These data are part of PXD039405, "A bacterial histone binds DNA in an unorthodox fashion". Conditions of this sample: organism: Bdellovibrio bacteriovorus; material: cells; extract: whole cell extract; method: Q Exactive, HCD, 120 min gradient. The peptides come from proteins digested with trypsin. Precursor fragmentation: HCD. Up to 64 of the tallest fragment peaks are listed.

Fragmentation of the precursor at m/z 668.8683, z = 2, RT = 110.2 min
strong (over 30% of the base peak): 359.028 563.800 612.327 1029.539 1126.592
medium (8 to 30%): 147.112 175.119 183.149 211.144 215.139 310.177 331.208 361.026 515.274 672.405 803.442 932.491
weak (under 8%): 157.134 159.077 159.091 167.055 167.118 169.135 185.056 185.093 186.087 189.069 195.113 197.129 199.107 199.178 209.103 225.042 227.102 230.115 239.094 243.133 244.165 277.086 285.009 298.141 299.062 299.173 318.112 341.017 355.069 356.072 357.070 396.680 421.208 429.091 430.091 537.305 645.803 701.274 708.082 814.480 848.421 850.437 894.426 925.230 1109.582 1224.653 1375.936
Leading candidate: IPPPEMLVEGVR (0.99)
Modified residues: none | Molecular formula: C60H101N15O17S | Calculated monoisotopic mass: 1335.7221 Da | Explained intensity: 66% | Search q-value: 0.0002 | Source protein: DoxD-like family protein (doxD, Q6MPS7) | Protein's organism: Bdellovibrio bacteriovorus
Peak annotations:
m/z 175.119: y1
m/z 331.208: y3
m/z 672.405: y6
m/z 803.442: y7
m/z 932.491: y8
m/z 1029.539: y9
m/z 515.274: y9 2+
m/z 1126.592: y10
m/z 563.800: y10 2+
m/z 612.327: y11 2+
m/z 211.144: b2
m/z 183.149: a2
m/z 167.118: internal PP-CO
m/z 195.113: internal PP
m/z 199.107: internal PE-CO
m/z 227.102: internal PE
m/z 421.208: internal PPPE